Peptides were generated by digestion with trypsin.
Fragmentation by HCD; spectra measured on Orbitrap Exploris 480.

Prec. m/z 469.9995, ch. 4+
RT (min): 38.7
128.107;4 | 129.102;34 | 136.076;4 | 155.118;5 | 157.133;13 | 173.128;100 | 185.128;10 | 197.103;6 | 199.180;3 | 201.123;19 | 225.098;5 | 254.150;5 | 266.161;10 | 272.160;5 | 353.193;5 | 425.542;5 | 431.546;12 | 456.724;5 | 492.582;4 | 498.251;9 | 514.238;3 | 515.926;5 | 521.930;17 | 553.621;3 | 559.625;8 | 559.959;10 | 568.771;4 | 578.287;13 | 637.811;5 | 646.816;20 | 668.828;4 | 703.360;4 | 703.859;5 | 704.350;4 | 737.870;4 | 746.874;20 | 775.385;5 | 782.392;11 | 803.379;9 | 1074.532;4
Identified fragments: none
Candidates, best first: unassigned
Precursor neutral mass: 1875.969 Da